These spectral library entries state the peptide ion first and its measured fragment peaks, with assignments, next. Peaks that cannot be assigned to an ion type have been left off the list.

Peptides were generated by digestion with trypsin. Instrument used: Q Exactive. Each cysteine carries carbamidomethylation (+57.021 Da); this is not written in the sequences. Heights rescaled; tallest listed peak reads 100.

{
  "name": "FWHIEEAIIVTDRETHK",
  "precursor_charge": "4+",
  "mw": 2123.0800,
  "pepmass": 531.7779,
  "peakList": {"147.11": [54, "y1"],"159.09": [28, "W immonium"],"266.16": [10, "y2-H2O"],"284.17": [8, "y2"],"362.18": [9, "internal-HIE-H2O"],"380.19": [8, "internal-HIE"],"385.22": [18, "y3"],"437.23": [8, "internal-WHI"],"471.21": [100, "b3"],"493.26": [19, "y8^2"],"509.24": [11, "internal-HIEE"],"549.80": [18, "y9^2"],"584.30": [26, "b4"],"713.34": [18, "b5"],"842.38": [31, "b6"],"868.43": [8, "y7-H2O"],"886.44": [50, "y7"],"913.42": [41, "b7"],"985.51": [38, "y8"],"1026.50": [10, "b8"],"1098.59": [7, "y9"]}
}
Posterior probability: 99%

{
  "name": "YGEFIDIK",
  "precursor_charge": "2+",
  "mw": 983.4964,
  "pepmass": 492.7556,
  "peakList": {"84.05": [1, "E-H2O immonium"],"84.08": [3, "K-NH3 immonium"],"86.10": [18, "L/I immonium"],"102.06": [5, "E immonium"],"120.08": [10, "F immonium"],"129.10": [9, "y1-H2O"],"130.09": [5, "y1-NH3"],"136.08": [100, "Y immonium"],"147.11": [14, "y1"],"187.07": [2, "internal-GE"],"193.10": [7, "a2"],"201.12": [2, "internal-ID-CO"],"221.09": [11, "b2"],"229.12": [2, "internal-ID"],"233.16": [2, "internal-FI-CO"],"242.19": [1, "y2-H2O"],"260.20": [17, "y2"],"261.16": [1, "internal-FI"],"277.12": [2, "internal-EF"],"334.14": [6, "internal-GEF"],"350.13": [3, "b3"],"375.22": [7, "y3"],"376.19": [7, "internal-FID"],"447.22": [1, "internal-GEFI"],"488.31": [3, "y4"],"505.23": [1, "internal-EFID"],"635.38": [4, "y5"],"746.41": [1, "y6-H2O"],"764.42": [2, "y6"],"821.44": [9, "y7"]}
}
Posterior probability: 99%

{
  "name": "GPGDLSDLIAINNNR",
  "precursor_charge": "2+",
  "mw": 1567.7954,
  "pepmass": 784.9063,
  "peakList": {"127.09": [38, "a2"],"155.08": [35, "b2"],"175.12": [14, "y1"],"201.12": [7, "internal-LS"],"212.10": [23, "b3"],"229.12": [7, "internal-DL"],"270.11": [49, "internal-PGD"],"289.16": [5, "y2"],"309.12": [9, "b4-H2O"],"316.15": [5, "internal-DLS"],"327.13": [58, "b4"],"383.19": [6, "internal-PGDL"],"386.18": [4, "y3-NH3"],"403.20": [6, "y3"],"412.22": [24, "a5"],"422.20": [10, "b5-H2O"],"440.21": [20, "b5"],"470.22": [4, "internal-PGDLS"],"500.22": [8, "y4-NH3"],"509.24": [5, "b6-H2O"],"517.25": [40, "y4"],"585.25": [9, "internal-PGDLSD"],"624.26": [10, "b7-H2O"],"630.33": [27, "y5"],"642.27": [12, "b7"],"684.34": [4, "y6-NH3"],"701.37": [100, "y6"],"727.36": [4, "a8"],"737.35": [9, "b8-H2O"],"755.36": [6, "b8"],"797.43": [4, "y7-NH3"],"814.45": [53, "y7"],"868.44": [4, "b9"],"927.54": [36, "y8"],"1042.56": [39, "y9"],"1111.58": [4, "y10-H2O"],"1129.60": [71, "y10"],"1242.68": [22, "y11"],"1357.71": [6, "y12"],"1414.73": [15, "y13"]}
}
Posterior probability: 99%